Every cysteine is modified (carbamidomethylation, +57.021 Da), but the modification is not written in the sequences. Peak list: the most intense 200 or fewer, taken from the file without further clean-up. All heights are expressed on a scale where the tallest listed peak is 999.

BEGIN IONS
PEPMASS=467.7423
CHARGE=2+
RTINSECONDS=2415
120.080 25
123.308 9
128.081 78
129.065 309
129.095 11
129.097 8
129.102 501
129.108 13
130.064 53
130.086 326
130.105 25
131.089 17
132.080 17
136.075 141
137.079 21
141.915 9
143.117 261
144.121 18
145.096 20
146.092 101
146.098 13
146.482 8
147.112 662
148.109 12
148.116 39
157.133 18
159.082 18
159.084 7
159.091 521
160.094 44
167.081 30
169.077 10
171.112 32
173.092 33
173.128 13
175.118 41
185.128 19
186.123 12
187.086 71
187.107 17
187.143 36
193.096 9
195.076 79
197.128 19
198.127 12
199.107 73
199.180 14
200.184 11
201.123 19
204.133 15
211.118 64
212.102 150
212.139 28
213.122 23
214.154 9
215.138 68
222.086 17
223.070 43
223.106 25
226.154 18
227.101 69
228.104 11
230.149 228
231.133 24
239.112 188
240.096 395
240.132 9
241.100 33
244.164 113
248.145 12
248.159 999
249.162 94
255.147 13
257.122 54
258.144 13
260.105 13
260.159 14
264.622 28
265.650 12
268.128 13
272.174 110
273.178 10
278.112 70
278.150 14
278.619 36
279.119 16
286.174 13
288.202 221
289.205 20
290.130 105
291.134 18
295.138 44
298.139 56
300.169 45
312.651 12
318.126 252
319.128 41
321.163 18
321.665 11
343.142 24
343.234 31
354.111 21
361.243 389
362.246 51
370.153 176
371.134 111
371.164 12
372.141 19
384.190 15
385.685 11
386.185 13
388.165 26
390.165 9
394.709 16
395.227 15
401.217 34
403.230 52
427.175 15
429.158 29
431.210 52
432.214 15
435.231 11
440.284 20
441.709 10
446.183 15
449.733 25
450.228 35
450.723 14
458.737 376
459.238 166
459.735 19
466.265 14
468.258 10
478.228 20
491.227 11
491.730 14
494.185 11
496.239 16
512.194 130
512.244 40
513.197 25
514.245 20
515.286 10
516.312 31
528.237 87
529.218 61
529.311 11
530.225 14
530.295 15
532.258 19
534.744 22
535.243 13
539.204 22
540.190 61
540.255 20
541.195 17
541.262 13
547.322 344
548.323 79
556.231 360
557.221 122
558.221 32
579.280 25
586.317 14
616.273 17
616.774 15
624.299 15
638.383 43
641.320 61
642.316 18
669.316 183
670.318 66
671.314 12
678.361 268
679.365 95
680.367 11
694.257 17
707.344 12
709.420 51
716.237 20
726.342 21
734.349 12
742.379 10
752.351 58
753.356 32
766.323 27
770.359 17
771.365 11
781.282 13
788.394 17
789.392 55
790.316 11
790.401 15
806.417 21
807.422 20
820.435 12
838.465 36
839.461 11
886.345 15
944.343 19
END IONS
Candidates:
#1 QQMWITK	99%
Modified residues: none | Elemental formula: C42H67N11O11S | Calculated mass: 933.4742 Da | Error: -4.5 ppm | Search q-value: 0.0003 | Protein match: Actin, alpha skeletal muscle (Acta1, P68134) | Measured neutral mass: 933.470 Da | Specificity: one end was not made by the enzyme | Residues whose order the peaks leave open: none
Fragment assignments:
m/z 248.159: y2+
m/z 147.112: y1+
m/z 159.091: Imm-W
m/z 129.102: y1-H2O+
m/z 240.096: b2-NH3+
m/z 361.243: y3+
m/z 458.737: prec-H2O++
m/z 556.231: b4-H2O+
m/z 547.322: y4+
m/z 130.086: y1-NH3+
m/z 678.361: y5+
m/z 318.126: internal MW
m/z 230.149: y2-H2O+
m/z 239.112: b2-H2O+
m/z 669.316: b5-H2O+
m/z 370.153: b3-H2O+
m/z 459.238: prec-H2O++ isotope
m/z 557.221: b4-NH3+
m/z 371.134: b3-NH3+
m/z 272.174: internal WI-CO
m/z 290.130: internal MW-CO
m/z 679.365: y5+ isotope
m/z 249.162: y2+ isotope
m/z 548.323: y4+ isotope
m/z 215.138: internal IT
m/z 670.318: b5-H2O+ isotope
m/z 789.392: y6-NH3+
m/z 257.122: b2+
m/z 431.210: internal MWI
m/z 362.246: y3+ isotope
m/z 300.169: internal WI
m/z 160.094: Imm-W isotope
m/z 319.128: internal MW isotope
m/z 148.116: y1+ isotope
m/z 187.143: internal IT-CO
m/z 401.217: internal WIT
m/z 241.100: b2-NH3+ isotope
m/z 558.221: b4-NH3+ isotope
m/z 343.234: y3-H2O+
m/z 388.165: b3+
m/z 231.133: y2-NH3+
m/z 806.417: y6+
m/z 807.422: y6+ isotope
m/z 532.258: internal MWIT
m/z 197.128: internal IT-H2O
m/z 459.735: prec-H2O++ 2nd isotope
m/z 372.141: b3-NH3+ isotope
m/z 291.134: internal MW-CO isotope
m/z 770.359: b6-H2O+
m/z 131.089: y1-NH3+ isotope
m/z 394.709: y6-H2O++
m/z 530.295: y4-NH3+
m/z 446.183: internal QMW
m/z 790.401: y6-NH3+ isotope
m/z 432.214: internal MWI isotope
m/z 260.105: internal QM
m/z 265.650: y4-NH3++
m/z 771.365: b6-H2O+ isotope
m/z 680.367: y5+ 2nd isotope
m/z 529.311: y4-H2O+
m/z 273.178: internal WI-CO isotope

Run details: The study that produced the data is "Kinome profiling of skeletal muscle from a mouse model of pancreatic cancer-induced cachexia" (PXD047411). The sample is from Mus musculus. The study examines how pancreatic cancer-induced cachexia changes the active kinome of skeletal muscle. Mice received orthotopic pancreatic cancer cells or a sham surgery. Quadriceps muscle was collected when tumour-bearing mice showed cachexia and was profiled by kinase inhibitor bead enrichment and LC-MS/MS. The sample: strain: C57BL/6J; material: quadriceps muscle; extract: multiplexed kinase inhibitor bead enrichment. Cleavage enzyme: trypsin. Data were collected with HCD fragmentation on Q Exactive HF.